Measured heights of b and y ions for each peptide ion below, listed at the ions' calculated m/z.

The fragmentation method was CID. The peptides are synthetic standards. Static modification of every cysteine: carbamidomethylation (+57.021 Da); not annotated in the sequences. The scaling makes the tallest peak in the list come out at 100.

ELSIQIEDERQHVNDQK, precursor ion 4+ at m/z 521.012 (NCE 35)
147.113(1) [y(1)+]  243.134(2) [b(2)+]  247.461(1) [y(6)+++]
275.171(11) [y(2)+]  330.166(1) [b(3)+]  342.181(1) [y(8)+++]
385.195(18) [y(9)+++]  390.198(1) [y(3)+]  423.537(14) [y(10)+++]
434.717(1) [y(7)++]  443.250(1) [b(4)+]  466.552(100) [y(11)+++]
493.579(5) [b(12)+++]  564.616(1) [b(14)+++]  571.309(1) [b(5)+]
577.289(2) [y(9)++]  584.627(20) [y(14)+++]  602.959(6) [b(15)+++]
603.310(6) [y(5)+]  634.803(2) [y(10)++]  645.645(1) [b(16)+++]
651.333(5) [y(16)+++]  671.336(1) [b(11)++]  699.324(3) [y(11)++]
739.865(1) [b(12)++]  740.369(1) [y(6)+]  755.866(1) [y(12)++]
789.400(1) [b(13)++]  813.435(1) [b(7)+]  819.895(1) [y(13)++]
846.421(1) [b(14)++]  868.427(1) [y(7)+]  876.437(1) [y(14)++]
928.462(1) [b(8)+]  967.964(1) [b(16)++]  1057.505(1) [b(9)+]
1268.598(1) [y(10)+]

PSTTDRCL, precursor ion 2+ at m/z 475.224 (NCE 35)
185.092(23) [b(2)+]  282.134(1) [y(4)++]  286.140(4) [b(3)+]
292.133(5) [y(2)+]  329.661(1) [b(6)++]  332.658(8) [y(5)++]
383.182(20) [y(6)++]  387.187(5) [b(4)+]  409.677(17) [b(7)++]
426.698(4) [y(7)++]  448.234(65) [y(3)+]  502.214(29) [b(5)+]
563.261(38) [y(4)+]  658.315(7) [b(6)+]  664.308(66) [y(5)+]
765.356(100) [y(6)+]  818.346(2) [b(7)+]  852.388(63) [y(7)+]

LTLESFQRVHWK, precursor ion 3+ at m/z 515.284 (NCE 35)
147.113(1) [y(1)+]  167.100(1) [y(2)++]  215.139(39) [b(2)+]
235.629(1) [y(3)++]  285.163(1) [y(4)++]  328.223(3) [b(3)+]
333.192(4) [y(2)+]  363.214(3) [y(5)++]  427.243(3) [y(6)++]
457.266(5) [b(4)+]  470.251(3) [y(3)+]  488.267(23) [b(8)++]
500.777(11) [y(7)++]  544.293(27) [y(8)++]  544.298(27) [b(5)+]
569.319(3) [y(4)+]  606.330(4) [b(10)++]  608.815(49) [y(9)++]
691.366(1) [b(6)+]  699.370(8) [b(11)++]  715.881(100) [y(11)++]
725.421(1) [y(5)+]  819.425(1) [b(7)+]  853.479(1) [y(6)+]
975.526(1) [b(8)+]  1000.548(1) [y(7)+]  1074.594(1) [b(9)+]
1087.580(1) [y(8)+]  1211.653(1) [b(10)+]  1216.622(1) [y(9)+]

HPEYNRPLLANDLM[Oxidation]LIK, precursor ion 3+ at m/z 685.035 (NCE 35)
235.119(11) [b(2)+]  260.197(2) [y(2)+]  321.138(1) [b(5)++]
364.162(1) [b(3)+]  373.281(2) [y(3)+]  399.188(2) [b(6)++]
431.739(1) [y(7)++]  447.714(1) [b(7)++]  467.257(1) [y(8)++]
504.257(1) [b(8)++]  520.316(1) [y(4)+]  523.799(1) [y(9)++]
580.341(1) [y(10)++]  596.317(1) [b(10)++]  628.868(1) [y(11)++]
633.400(22) [y(5)+]  641.268(3) [b(5)+]  653.339(2) [b(11)++]
706.918(1) [y(12)++]  710.852(9) [b(12)++]  748.427(1) [y(6)+]
763.940(3) [y(13)++]  767.394(5) [b(13)++]  797.369(1) [b(6)+]
840.912(8) [b(14)++]  845.471(35) [y(14)++]  862.470(3) [y(7)+]
894.422(1) [b(7)+]  897.454(18) [b(15)++]  909.993(65) [y(15)++]
933.507(3) [y(8)+]  953.996(17) [b(16)++]  958.519(100) [y(16)++]
1007.506(1) [b(8)+]  1046.591(1) [y(9)+]  1120.590(1) [b(9)+]
1159.676(1) [y(10)+]  1191.627(1) [b(10)+]  1256.728(2) [y(11)+]
1305.670(1) [b(11)+]  1420.697(1) [b(12)+]  1526.872(1) [y(13)+]
1533.781(1) [b(13)+]

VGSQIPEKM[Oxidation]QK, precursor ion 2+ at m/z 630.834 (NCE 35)
244.129(1) [b(3)+]  275.171(1) [y(2)+]  340.176(1) [y(5)++]
372.188(9) [b(4)+]  388.702(1) [y(6)++]  420.235(1) [b(8)++]
422.207(8) [y(3)+]  445.244(1) [y(7)++]  485.272(17) [b(5)+]
509.273(2) [y(8)++]  550.302(12) [y(4)+]  552.790(13) [y(9)++]
557.782(2) [b(10)++]  581.300(14) [y(10)++]  582.325(4) [b(6)+]
679.344(1) [y(5)+]  711.367(4) [b(7)+]  776.397(100) [y(6)+]
839.462(1) [b(8)+]  889.481(9) [y(7)+]  986.498(2) [b(9)+]
1017.540(1) [y(8)+]  1104.572(1) [y(9)+]  1114.556(2) [b(10)+]
1161.593(1) [y(10)+]

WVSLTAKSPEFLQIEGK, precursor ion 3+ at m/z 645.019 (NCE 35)
204.134(1) [y(2)+]  286.155(6) [b(2)+]  333.177(1) [y(3)+]
344.205(1) [y(6)++]  373.187(1) [b(3)+]  393.729(1) [b(7)++]
417.740(2) [y(7)++]  437.245(1) [b(8)++]  446.261(2) [y(4)+]
486.271(1) [b(4)+]  530.787(4) [y(9)++]  550.293(1) [b(10)++]
574.303(5) [y(10)++]  574.320(5) [y(5)+]  587.319(1) [b(5)+]
623.827(2) [b(11)++]  638.351(1) [y(11)++]  658.356(1) [b(6)+]
673.869(4) [y(12)++]  680.369(1) [b(12)++]  687.404(2) [y(6)+]
724.393(7) [y(13)++]  744.398(1) [b(13)++]  780.935(8) [y(14)++]
786.451(1) [b(7)+]  800.940(1) [b(14)++]  824.451(100) [y(15)++]
834.472(2) [y(7)+]  865.462(2) [b(15)++]  873.483(3) [b(8)+]
873.985(3) [y(16)++]  893.972(1) [b(16)++]  963.515(1) [y(8)+]
970.536(1) [b(9)+]  1060.567(1) [y(9)+]  1099.578(1) [b(10)+]
1147.599(1) [y(10)+]  1246.647(1) [b(11)+]  1275.694(1) [y(11)+]
1346.731(1) [y(12)+]  1359.731(1) [b(12)+]  1447.779(1) [y(13)+]
1487.789(1) [b(13)+]

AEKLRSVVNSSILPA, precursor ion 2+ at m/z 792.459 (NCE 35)
300.192(7) [y(3)+]  329.182(1) [b(3)+]  413.276(1) [y(4)+]
442.266(2) [b(4)+]  442.272(2) [b(8)++]  499.293(2) [b(9)++]
500.308(1) [y(5)+]  542.809(6) [b(10)++]  586.325(6) [b(11)++]
587.340(2) [y(6)+]  598.367(4) [b(5)+]  628.372(1) [y(12)++]
642.867(25) [b(12)++]  685.399(30) [b(6)+]  692.420(6) [y(13)++]
699.409(100) [b(13)++]  701.383(4) [y(7)+]  747.936(20) [b(14)++]
784.468(5) [b(7)+]  800.451(1) [y(8)+]  883.536(12) [b(8)+]
899.520(1) [y(9)+]  986.552(1) [y(10)+]  997.579(7) [b(9)+]
1084.611(3) [b(10)+]  1142.653(1) [y(11)+]  1171.643(1) [b(11)+]
1255.737(1) [y(12)+]  1284.727(18) [b(12)+]  1383.832(1) [y(13)+]
1397.811(49) [b(13)+]

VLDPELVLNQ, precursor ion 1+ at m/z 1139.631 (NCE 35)
328.187(1) [b(3)+]  374.203(1) [y(3)+]  425.239(1) [b(4)+]
473.272(2) [y(4)+]  554.282(14) [b(5)+]  586.356(4) [y(5)+]
667.366(37) [b(6)+]  715.398(1) [y(6)+]  766.435(100) [b(7)+]
812.451(30) [y(7)+]  879.519(81) [b(8)+]  927.478(10) [y(8)+]
993.562(59) [b(9)+]  1040.562(1) [y(9)+]

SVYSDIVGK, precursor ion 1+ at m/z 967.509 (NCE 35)
303.203(33) [y(3)+]  350.171(16) [b(3)+]  416.287(54) [y(4)+]
437.203(7) [b(4)+]  531.314(24) [y(5)+]  552.230(72) [b(5)+]
618.346(48) [y(6)+]  665.314(95) [b(6)+]  764.383(48) [b(7)+]
781.409(100) [y(7)+]  821.404(20) [b(8)+]  880.477(3) [y(8)+]

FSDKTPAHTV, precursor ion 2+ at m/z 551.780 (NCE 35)
219.134(9) [y(2)+]  235.108(8) [b(2)+]  313.169(1) [y(6)++]
350.135(6) [b(3)+]  356.193(7) [y(3)+]  374.187(1) [b(7)++]
377.216(4) [y(7)++]  427.230(1) [y(4)+]  434.730(10) [y(8)++]
442.717(48) [b(8)++]  478.230(26) [b(4)+]  478.246(26) [y(9)++]
493.241(100) [b(9)++]  524.283(30) [y(5)+]  579.277(20) [b(5)+]
625.330(18) [y(6)+]  676.330(1) [b(6)+]  747.367(14) [b(7)+]
753.425(7) [y(7)+]  868.452(10) [y(8)+]  884.426(19) [b(8)+]
955.484(2) [y(9)+]  985.474(1) [b(9)+]